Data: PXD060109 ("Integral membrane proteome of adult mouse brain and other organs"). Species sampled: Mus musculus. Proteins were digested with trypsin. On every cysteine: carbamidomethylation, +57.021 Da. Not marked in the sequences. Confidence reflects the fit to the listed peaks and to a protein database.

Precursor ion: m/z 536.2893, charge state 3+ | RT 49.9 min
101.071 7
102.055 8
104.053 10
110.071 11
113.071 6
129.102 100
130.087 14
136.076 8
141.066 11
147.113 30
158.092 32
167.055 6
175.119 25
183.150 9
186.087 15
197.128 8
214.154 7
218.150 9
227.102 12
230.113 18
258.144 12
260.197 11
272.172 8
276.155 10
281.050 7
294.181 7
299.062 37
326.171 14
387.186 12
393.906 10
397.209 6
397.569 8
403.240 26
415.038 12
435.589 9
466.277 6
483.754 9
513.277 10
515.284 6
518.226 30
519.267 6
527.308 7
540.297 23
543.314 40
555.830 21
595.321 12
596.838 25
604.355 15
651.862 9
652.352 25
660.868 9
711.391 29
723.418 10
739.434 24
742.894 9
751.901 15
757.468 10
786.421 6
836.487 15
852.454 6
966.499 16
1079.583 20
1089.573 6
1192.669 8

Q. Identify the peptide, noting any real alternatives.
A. NATQILNEKEYKR
Match probability: 0.99
Lower-ranked matches: none close

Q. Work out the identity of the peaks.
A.
  158.092 a2
  711.391 y11(2+)
  175.119 y1
  596.838 y9(2+)
  652.352 y10-17(2+)
  540.297 y8(2+)
  1079.583 y8
  966.499 y7
  186.087 b2
  595.321 y4
  387.186 internal EKE
  723.418 y5
  660.868 y10(2+)
  651.862 y10-18(2+)
  483.754 y7(2+)
  102.055 immonium E
  136.076 immonium Y
  1192.669 y9
  101.071 immonium Q
  852.454 y6
  466.277 y3

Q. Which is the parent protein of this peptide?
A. Nebulin (Neb, A0A571BF58), residues 6760 to 6772 (shared; other genes: 1).

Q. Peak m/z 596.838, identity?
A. The m/z 596.838 peak is y9(2+), meaning the last 9 residues (ILNEKEYKR), charge 2+.

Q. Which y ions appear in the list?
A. y1, y3, y4, y5, y6, y7, y8, y9, y10 and y11.